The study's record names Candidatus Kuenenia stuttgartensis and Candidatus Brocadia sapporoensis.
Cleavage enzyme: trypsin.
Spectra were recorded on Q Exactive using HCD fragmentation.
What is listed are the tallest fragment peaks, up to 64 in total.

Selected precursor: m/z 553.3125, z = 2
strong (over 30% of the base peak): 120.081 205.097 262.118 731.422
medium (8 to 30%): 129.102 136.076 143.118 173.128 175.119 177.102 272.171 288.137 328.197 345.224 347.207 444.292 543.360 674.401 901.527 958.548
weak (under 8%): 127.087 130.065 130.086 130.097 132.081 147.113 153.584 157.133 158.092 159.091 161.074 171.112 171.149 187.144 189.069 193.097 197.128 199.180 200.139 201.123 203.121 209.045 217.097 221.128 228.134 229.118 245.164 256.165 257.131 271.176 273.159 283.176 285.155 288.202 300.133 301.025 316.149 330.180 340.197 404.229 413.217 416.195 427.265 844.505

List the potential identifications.
FGGLGMVVGIR
Confidence in the match: good, 90%
Lower-ranked matches: FGGLGMVVGLR, speculative, 10%

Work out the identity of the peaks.
120.081 immonium F, 143.118 internal GL-CO, 158.092 y1-NH3+, 161.074 internal GM-CO, 171.112 internal GL, 175.119 y1+, 177.102 a2+, 189.069 internal GM, 205.097 b2+, 228.134 internal GGL, 256.165 internal VVG, 262.118 b3+, 271.176 y2-NH3+, 285.155 internal GGLG, 288.137 internal GMV, 288.202 y2+, 328.197 y3-NH3+, 345.224 y3+, 427.265 y4-NH3+, 444.292 y4+, 543.360 y5+, 674.401 y6+, 731.422 y7+, 844.505 y8+, 901.527 y9+, 958.548 y10+

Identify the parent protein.
Putative C-terminal processing peptidase (KsCSTR_16960, Q1Q204, Kuenenia stuttgartiensis), residues 185 to 195; number of other genes with the same peptide: 2.